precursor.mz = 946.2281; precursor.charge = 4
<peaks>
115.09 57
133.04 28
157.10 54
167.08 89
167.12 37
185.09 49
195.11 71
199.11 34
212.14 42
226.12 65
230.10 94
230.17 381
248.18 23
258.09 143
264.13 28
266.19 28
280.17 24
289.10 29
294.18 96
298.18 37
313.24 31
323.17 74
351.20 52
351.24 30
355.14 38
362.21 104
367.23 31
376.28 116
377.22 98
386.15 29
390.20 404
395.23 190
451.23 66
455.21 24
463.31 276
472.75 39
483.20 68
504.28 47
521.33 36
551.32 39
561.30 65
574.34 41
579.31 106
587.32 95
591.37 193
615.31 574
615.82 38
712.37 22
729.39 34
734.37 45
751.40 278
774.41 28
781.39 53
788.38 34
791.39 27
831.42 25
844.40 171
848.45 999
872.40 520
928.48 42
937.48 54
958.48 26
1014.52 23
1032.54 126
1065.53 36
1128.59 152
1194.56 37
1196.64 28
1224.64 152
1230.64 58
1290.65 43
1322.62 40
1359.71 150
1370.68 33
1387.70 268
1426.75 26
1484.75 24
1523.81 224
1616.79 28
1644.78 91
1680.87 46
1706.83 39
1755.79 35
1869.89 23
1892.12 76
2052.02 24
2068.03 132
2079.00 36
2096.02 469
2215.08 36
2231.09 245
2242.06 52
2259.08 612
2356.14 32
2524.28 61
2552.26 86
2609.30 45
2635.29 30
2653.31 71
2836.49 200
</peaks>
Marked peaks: 376.28 -> y1 +K[TMT6plex]; 463.31 -> y2 +S; 591.37 -> y3 +Q; 751.40 -> y4 +C[Carbamidomethyl]; 848.45 -> y5 +P; 1032.54 -> y7 +SP; 1230.64 -> y9 +TP; 615.82 -> y9++; 1426.75 -> y11 +PV; 1523.81 -> y12 +P; 390.20 -> b1 +[TMT6plex]-C[Carbamidomethyl]; 615.31 -> b3 +PQ; 712.37 -> b4 +P; 872.40 -> b5 +C[Carbamidomethyl]; 1194.56 -> b8 +PPQ; 1322.62 -> b9 +Q; 2096.02 -> b13; 2259.08 -> b14 +Y; 2356.14 -> b15 +P; 2552.26 -> b17 +PV; 2653.31 -> b18 +T; 574.34 -> y3-NH3; 734.37 -> y4-NH3; 831.42 -> y5-NH3; 928.48 -> y6-NH3; 1014.52 -> y7-H2O; 2079.00 -> b13-NH3; 2242.06 -> b14-NH3; 2635.29 -> b18-H2O; 362.21 -> a1; 587.32 -> a3; 844.40 -> a5; 2068.03 -> a13; 2231.09 -> a14; 2524.28 -> a17; 157.10 -> internal PS-CO; 167.08 -> internal PS-H2O; 167.12 -> internal PP-CO; 185.09 -> internal PS; 195.11 -> internal PP; 199.11 -> internal TP; 226.12 -> internal PQ; 230.10 -> internal PC[Carbamidomethyl]-CO; 258.09 -> internal PC[Carbamidomethyl]; 280.17 -> internal PVT-H2O; 289.10 -> internal QC[Carbamidomethyl]; 294.18 -> internal PPV; 298.18 -> internal PVT; 323.17 -> internal PQP; 355.14 -> internal PC[Carbamidomethyl]P; 386.15 -> internal QPC[Carbamidomethyl]; 395.23 -> internal PPVT; 451.23 -> internal PPQQ; 483.20 -> internal PQPC[Carbamidomethyl]; 521.33 -> internal K[TMT6plex]Y; 579.31 -> internal PPVTPS; 774.41 -> internal C[Carbamidomethyl]QQK[TMT6plex]; 133.04 -> imm. C(cam); 230.17 -> intact tag
Leading candidate: [TMT6plex]-C[Carbamidomethyl]PQPC[Carbamidomethyl]PPQQC[Carbamidomethyl]QQK[TMT6plex]YPPVTPSPPC[Carbamidomethyl]QSK[TMT6plex], 99%
PTMs: a TMT 6/10/11-plex tag on the N-terminus, carbamidomethylation on C1, carbamidomethylation on C5, carbamidomethylation on C10, a TMT 6/10/11-plex tag on K13, carbamidomethylation on C23 and a TMT 6/10/11-plex tag on K26
Formula: C155[13C]12H264N41[15N]3O47S4
Theoretical neutral mass: 3780.8817 Da
Mass error: +0.4 ppm
Cleavages seen: 17 of 25
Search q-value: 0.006
Protein: Small proline-rich protein 2A (SPRR2A, P35326)
Position in protein: 41-66
Taxon: Homo sapiens

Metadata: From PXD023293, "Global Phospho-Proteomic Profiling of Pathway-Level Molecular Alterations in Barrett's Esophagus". The analysed material came from Homo sapiens. Sample conditions: material: esophageal biopsy; multiplexed: Barrett's esophagus, paired adjacent normal and non-Barrett's control biopsies. Protein digestion was performed with trypsin. Spectrometer: Q Exactive HF-X. These are deconvoluted peaks, so an ion of higher charge, the precursor included, can appear at its 1+ m/z.